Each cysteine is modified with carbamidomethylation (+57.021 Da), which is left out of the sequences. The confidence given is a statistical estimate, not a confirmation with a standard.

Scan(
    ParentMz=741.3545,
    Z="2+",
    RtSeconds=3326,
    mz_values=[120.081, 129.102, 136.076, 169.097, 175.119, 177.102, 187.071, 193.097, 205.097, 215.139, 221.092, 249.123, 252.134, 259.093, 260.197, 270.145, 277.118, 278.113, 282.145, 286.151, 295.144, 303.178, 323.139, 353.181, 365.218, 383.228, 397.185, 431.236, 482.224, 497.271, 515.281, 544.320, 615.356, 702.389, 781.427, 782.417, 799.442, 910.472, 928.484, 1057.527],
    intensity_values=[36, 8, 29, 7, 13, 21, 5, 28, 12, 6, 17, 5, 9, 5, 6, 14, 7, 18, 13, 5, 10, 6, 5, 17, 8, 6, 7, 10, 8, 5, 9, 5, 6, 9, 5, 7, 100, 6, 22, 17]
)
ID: GYGFEEPSAIQQR
Confidence: secure, 99%
Modified residues: none; Mass error: -0.1 ppm; Cleavages seen: 11 of 12; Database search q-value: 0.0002; From protein: ATP-dependent RNA helicase eIF4A (TIF1, P10081); Precursor neutral mass: 1480.694 Da; Cleavage: one end was not made by the enzyme; Residues whose order the peaks leave open: G1-Y2
Annotation:
- y1, 175.12
- y2, 303.18
- y3, 431.24
- y4, 544.32
- y5, 615.36
- y6, 702.39
- y7, 799.44
- y8, 928.48
- y9, 1057.53
- b2, 221.09
- b3, 278.11
- y2-NH3, 286.15
- y7-H2O, 781.43
- y7-NH3, 782.42
- y8-H2O, 910.47
- a2, 193.10
- internal-GF-CO, 177.10
- internal-GF, 205.10
- internal-FE-CO, 249.12
- internal-EE, 259.09
- internal-FE, 277.12
- internal-PSAIQ, 497.27
- imm(F), 120.08
- imm(Y), 136.08

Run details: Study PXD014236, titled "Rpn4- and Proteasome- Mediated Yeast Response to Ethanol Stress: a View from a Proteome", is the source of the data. Sample: Saccharomyces cerevisiae. Conditions of this sample: medium: YPD. The digesting enzyme was trypsin. Instrument of acquisition: Q Exactive HF.